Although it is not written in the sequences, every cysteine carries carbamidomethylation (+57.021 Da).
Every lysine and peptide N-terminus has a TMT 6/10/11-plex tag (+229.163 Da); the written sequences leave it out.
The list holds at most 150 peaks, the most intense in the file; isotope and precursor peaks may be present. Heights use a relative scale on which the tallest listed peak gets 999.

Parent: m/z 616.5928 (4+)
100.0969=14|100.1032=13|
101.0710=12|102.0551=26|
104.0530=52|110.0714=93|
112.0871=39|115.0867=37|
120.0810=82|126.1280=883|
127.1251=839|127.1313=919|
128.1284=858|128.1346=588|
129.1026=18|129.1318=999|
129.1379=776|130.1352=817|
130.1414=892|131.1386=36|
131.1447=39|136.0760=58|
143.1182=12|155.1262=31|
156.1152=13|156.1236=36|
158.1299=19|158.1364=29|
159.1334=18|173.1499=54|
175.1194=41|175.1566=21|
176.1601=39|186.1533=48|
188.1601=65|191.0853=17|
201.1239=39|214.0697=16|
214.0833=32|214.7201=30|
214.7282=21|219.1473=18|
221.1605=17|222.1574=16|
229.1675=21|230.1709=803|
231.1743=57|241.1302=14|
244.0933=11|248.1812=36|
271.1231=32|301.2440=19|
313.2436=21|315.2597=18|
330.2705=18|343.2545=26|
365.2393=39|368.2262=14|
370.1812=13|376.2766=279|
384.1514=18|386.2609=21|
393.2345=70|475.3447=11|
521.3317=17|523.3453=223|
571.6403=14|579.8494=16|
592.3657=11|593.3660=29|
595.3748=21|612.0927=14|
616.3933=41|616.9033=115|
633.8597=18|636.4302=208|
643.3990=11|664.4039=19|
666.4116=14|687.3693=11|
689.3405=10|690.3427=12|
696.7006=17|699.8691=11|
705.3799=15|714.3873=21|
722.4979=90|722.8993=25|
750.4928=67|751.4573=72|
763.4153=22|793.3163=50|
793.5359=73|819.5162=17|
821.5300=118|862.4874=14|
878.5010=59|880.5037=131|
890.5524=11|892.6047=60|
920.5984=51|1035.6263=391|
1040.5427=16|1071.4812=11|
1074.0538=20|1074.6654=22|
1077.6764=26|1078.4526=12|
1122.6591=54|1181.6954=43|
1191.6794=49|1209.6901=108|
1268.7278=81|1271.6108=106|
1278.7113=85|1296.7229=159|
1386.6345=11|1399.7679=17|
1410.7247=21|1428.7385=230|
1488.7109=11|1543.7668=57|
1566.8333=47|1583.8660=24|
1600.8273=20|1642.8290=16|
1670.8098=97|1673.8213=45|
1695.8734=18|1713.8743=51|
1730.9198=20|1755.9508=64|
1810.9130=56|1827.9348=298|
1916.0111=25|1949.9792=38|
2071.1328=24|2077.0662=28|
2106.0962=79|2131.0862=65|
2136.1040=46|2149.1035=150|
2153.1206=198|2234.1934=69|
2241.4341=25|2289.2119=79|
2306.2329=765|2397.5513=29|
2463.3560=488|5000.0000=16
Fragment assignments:
- Imm-E, 102.0551
- Imm-M, 104.0530
- Imm-R-NH3, 112.0871
- Imm-F, 120.0810
- tag reporter, 126.1280
- tag reporter, 127.1251
- tag reporter, 127.1313
- tag reporter, 128.1284
- tag reporter, 128.1346
- tag reporter, 129.1318
- tag reporter, 129.1379
- tag reporter, 130.1352
- tag reporter, 130.1414
- tag reporter, 131.1386
- tag reporter, 131.1447
- Imm-Y, 136.0760
- cleaved tag, 230.1709
- cleaved tag 13C, 231.1743
- a1, 365.2393
- y1, 376.2766
- b1, 393.2345
- y2, 523.3453
- b11 3+, 571.6403
- p-H2O 4+, 612.0927
- y3, 636.4302
- internal KAVD, 643.3990
- b14 3+, 696.7006
- b9-H2O 2+, 705.3799
- b9 2+, 714.3873
- a2, 722.4979
- b2, 750.4928
- y4, 751.4573
- a3, 793.5359
- b3, 821.5300
- y5-H2O, 862.4874
- y5, 880.5037
- a4, 892.6047
- b4, 920.5984
- b5, 1035.6263
- b6, 1122.6591
- a7, 1181.6954
- b7-H2O, 1191.6794
- b7, 1209.6901
- a8, 1268.7278
- b8-H2O, 1278.7113
- b8, 1296.7229
- b9-NH3, 1410.7247
- y10, 1428.7385
- y11, 1543.7668
- b10-NH3, 1566.8333
- b10, 1583.8660
- y12, 1642.8290
- b11-NH3, 1695.8734
- y13, 1713.8743
- b12-NH3, 1810.9130
- b12, 1827.9348
- y14, 2071.1328
- p, 2463.3560
Ranking:
* YKAVDSSSMREDLFK (99%)
Modifications: only the fixed ones
Mass error: -1.1 ppm
Intensity explained: 77%
Cleavages seen: 14 of 14
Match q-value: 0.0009
Protein's organism: Homo sapiens
Neutral mass: 2462.342 Da
Stretches of unproven order: none

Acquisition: Species of origin: Homo sapiens. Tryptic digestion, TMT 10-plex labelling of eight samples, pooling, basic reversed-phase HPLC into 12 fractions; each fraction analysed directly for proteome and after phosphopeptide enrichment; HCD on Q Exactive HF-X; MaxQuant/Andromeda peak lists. Sample conditions: strain: iPSC line with NKX2-1 GFP and SFTPC tdTomato reporters; material: iPSC-derived alveolar epithelial type 2 cells; genotype: doxycycline-inducible KRAS G12D in AAVS1; extract: whole proteome; tmt mix: doxycycline vs vehicle. Protease for the digest: trypsin. Note that the instrument was Q Exactive HF-X. The peak lists were processed by MaxQuant, which moves fragments of known charge to their 1+ m/z.